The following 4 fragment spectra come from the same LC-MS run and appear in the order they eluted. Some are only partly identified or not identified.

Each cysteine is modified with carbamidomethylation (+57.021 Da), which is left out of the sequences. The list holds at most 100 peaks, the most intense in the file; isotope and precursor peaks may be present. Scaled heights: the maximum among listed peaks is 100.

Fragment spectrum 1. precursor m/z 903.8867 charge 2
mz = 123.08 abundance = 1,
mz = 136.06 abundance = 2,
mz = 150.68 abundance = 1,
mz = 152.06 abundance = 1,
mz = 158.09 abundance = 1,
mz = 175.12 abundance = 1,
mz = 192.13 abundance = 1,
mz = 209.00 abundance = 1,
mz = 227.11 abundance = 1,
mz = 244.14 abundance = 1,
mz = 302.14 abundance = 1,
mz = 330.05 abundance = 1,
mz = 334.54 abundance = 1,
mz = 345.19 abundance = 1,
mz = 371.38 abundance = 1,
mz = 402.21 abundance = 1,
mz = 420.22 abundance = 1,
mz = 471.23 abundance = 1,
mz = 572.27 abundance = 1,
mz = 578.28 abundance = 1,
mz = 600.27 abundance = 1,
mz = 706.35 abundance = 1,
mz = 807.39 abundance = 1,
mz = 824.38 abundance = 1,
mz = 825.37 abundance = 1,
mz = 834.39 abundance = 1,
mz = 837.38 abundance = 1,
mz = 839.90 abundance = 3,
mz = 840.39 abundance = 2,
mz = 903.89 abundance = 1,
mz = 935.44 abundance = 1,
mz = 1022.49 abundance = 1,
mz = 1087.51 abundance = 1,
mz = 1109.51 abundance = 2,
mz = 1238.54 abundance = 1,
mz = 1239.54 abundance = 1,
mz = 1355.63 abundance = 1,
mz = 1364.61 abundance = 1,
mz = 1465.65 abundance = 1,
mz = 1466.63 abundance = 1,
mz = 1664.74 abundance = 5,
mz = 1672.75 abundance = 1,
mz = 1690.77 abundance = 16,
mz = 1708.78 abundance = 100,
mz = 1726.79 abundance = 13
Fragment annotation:
| m/z | ion |
|---|---|
| 175.12 | y1 +R |
| 420.22 | y4 +TSG |
| 578.28 | y6 +SA |
| 706.35 | y8 +GA |
| 807.39 | y9 +T |
| 935.44 | y10 +Q |
| 1022.49 | y11 +S |
| 1109.51 | y12 +S |
| 1238.54 | y13 +E |
| 244.14 | b2 +SR |
| 345.19 | b3 +T |
| 402.21 | b4 +G |
| 158.09 | y1-NH3 |
| 302.14 | y3-NH3 |
| 1364.61 | y15-H3PO4 |
| 1465.65 | y16-H3PO4 |
| 227.11 | b2-NH3 |
| 471.23 | b5-H3PO4 |
| 600.27 | b6-H3PO4 |
| 903.89 | parent++ |
| 1239.54 | y13 13C |
Best candidate: SRTGS(+79.97)ESSQTGASATSGR, probability 30% or SRT(+79.97)GSESSQTGASATSGR, probability 20% or S(+79.97)RTGSESSQTGASATSGR, probability 10%
Positional isomers that this scan does not fully resolve.

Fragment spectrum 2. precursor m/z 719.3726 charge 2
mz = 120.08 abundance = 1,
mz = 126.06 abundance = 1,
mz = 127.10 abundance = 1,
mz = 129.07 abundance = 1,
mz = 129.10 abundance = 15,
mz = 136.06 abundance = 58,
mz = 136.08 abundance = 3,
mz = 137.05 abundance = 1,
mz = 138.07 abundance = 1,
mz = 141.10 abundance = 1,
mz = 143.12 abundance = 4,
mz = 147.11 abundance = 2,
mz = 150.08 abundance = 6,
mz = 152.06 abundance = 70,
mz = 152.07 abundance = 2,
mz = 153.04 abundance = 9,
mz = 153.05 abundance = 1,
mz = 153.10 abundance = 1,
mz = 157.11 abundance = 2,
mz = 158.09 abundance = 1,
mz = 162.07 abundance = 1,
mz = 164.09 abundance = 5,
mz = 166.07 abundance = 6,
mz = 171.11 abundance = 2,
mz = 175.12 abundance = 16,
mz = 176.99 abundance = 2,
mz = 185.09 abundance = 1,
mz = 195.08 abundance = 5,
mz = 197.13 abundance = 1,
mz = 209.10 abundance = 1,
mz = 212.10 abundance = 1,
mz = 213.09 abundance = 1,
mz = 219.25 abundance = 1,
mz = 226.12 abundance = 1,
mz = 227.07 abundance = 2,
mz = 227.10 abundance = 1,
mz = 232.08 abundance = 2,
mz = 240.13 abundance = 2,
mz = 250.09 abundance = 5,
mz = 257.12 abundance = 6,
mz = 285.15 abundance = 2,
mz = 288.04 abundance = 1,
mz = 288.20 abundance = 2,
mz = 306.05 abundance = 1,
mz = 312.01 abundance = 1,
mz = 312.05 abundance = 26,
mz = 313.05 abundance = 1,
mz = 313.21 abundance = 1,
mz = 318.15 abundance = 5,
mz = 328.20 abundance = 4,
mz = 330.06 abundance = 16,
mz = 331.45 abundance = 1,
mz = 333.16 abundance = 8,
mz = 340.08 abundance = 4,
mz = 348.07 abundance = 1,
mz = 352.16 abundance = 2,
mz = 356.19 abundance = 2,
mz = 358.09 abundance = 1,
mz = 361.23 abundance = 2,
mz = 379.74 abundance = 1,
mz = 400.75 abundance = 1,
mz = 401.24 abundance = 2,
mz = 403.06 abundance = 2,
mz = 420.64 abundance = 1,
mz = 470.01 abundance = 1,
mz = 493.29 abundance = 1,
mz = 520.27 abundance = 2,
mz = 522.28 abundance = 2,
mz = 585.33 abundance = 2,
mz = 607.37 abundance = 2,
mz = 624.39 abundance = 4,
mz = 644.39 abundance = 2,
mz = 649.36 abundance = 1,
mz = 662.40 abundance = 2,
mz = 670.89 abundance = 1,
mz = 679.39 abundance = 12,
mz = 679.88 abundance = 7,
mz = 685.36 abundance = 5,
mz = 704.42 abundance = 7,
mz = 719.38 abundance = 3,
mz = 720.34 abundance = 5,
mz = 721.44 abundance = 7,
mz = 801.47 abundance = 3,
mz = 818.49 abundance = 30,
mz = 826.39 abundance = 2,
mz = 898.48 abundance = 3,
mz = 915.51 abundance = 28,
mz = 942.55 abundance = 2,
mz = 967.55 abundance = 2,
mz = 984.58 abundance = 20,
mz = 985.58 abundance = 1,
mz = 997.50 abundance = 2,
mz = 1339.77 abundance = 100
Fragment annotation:
| m/z | ion |
|---|---|
| 175.12 | y1 +R |
| 624.39 | y5 |
| 721.44 | y6 +P |
| 818.49 | y7 +P |
| 171.11 | b2 +AV |
| 285.15 | b4 +GG |
| 356.19 | b5 +A |
| 158.09 | y1-NH3 |
| 313.21 | y2-H2O |
| 607.37 | y5-NH3 |
| 704.42 | y6-NH3 |
| 801.47 | y7-NH3 |
| 401.24 | y7-NH3++ |
| 585.33 | y12-H3PO4++ |
| 153.10 | b2-H2O |
| 143.12 | a2 |
| 328.20 | a5 |
Best candidate: AVGGAPS(+79.97)PPPPVRR, probability 99%
Mods: phosphorylation on S7; Precursor error: +1.2 ppm

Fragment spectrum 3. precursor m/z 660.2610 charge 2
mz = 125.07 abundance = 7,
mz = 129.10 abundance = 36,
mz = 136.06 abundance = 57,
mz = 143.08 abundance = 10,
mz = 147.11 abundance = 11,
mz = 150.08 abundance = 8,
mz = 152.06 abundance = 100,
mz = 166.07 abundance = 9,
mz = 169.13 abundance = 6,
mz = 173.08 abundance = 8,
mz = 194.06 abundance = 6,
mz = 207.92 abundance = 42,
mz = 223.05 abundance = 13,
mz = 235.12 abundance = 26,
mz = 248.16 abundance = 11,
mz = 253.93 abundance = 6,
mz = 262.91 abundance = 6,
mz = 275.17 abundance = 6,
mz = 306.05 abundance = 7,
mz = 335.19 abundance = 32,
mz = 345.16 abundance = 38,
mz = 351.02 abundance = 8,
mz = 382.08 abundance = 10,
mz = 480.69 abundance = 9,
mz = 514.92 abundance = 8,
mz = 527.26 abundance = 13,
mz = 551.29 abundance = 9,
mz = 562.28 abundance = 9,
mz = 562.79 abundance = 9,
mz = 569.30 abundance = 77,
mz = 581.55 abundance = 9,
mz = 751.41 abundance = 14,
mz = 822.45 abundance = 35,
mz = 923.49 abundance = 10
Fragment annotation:
| m/z | ion |
|---|---|
| 147.11 | y1 +K |
| 248.16 | y2 +T |
| 335.19 | y3 +S |
| 569.30 | y5 +PH |
| 129.10 | y1-H2O |
| 551.29 | y5-H2O |
| 751.41 | y7-H3PO4 |
| 822.45 | y8-H3PO4 |
| 923.49 | y9-H3PO4 |
| 382.08 | b3-H2O |
Best candidate: S(+79.97)MTAS(+79.97)LPHSTK, probability 98%
Mods: phosphorylation on S1 and phosphorylation on S5; Precursor error: +3.4 ppm

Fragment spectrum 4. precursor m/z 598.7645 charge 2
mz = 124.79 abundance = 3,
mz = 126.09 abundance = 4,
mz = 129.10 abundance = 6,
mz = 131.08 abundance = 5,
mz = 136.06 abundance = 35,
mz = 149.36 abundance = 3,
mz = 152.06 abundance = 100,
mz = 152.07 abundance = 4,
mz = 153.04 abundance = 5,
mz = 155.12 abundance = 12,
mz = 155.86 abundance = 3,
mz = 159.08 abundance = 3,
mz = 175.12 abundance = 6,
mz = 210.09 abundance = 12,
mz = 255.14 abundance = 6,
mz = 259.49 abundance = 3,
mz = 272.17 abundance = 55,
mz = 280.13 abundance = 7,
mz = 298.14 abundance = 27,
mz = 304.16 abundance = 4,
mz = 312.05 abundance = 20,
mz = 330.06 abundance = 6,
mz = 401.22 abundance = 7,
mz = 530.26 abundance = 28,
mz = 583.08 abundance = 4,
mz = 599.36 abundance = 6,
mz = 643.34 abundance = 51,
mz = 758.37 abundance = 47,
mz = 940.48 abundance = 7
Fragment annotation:
| m/z | ion |
|---|---|
| 175.12 | y1 +R |
| 272.17 | y2 +P |
| 401.22 | y3 +E |
| 530.26 | y4 +E |
| 643.34 | y5 +L |
| 758.37 | y6 +D |
| 159.08 | b2 +AS |
| 255.14 | y2-NH3 |
| 940.48 | y8-H3PO4 |
| 131.08 | a2 |
Best candidate: ASS(+79.97)LDLEEPR, probability 95%
Mods: phosphorylation on S3; Precursor error: +1.9 ppm

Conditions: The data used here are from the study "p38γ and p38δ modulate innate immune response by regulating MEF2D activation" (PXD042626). The sample comes from Mus musculus. The study asks which substrates the alternative p38 kinases p38γ and p38δ phosphorylate in LPS-stimulated macrophages, using mice expressing kinase-inactive p38γ and lacking p38δ (KIKO), double knockout mice and wild type. Peritoneal macrophages, unstimulated or LPS-stimulated, were compared by phosphoproteomics in triplicate. enzyme=trypsin. The experiment used Q Exactive HF as its mass spectrometer.